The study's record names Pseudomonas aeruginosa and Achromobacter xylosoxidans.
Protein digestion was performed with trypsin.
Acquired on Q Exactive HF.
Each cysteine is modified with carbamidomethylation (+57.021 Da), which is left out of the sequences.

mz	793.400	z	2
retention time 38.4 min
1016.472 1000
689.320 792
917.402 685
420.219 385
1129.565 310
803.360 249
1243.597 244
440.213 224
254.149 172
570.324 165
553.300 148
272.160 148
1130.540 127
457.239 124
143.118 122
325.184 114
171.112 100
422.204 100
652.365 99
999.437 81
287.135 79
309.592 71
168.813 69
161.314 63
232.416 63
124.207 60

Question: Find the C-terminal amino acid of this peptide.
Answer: R, that is, arginine.

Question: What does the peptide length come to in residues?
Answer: The peptide is 16 residues long.

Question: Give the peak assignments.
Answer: 420.219 y(4) | 689.320 y(7) +PGD | 803.360 y(8) +N | 917.402 y(9) +N | 1016.472 y(10) +V | 1129.565 y(11) +I | 1243.597 y(12) +N | 171.112 b(2) +GI | 272.160 b(3) +T | 457.239 b(5) +AN | 570.324 b(6) +I | 999.437 y(10)-NH3 | 254.149 b(3)-H2O | 325.184 b(4)-H2O | 440.213 b(5)-NH3 | 553.300 b(6)-NH3 | 652.365 b(7)-NH3 | 143.118 a(2) | 287.135 internal TAN

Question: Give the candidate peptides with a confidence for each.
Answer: GITANIVNNPGDGTSR (confidence 99%)

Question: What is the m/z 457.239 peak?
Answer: m/z 457.239, ion b(5), the first 5 residues (GITAN), charge 1+.

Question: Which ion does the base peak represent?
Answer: m/z 1016.472 represents y(10), namely the last 10 residues (VNNPGDGTSR), charge 1+.

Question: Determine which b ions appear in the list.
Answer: b2, b3, b5 and b6.

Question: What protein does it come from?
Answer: A-type flagellar hook-associated protein 2 (fliD, O33421, Pseudomonas aeruginosa), residues 164 to 179; it is shared, with other genes numbering 1.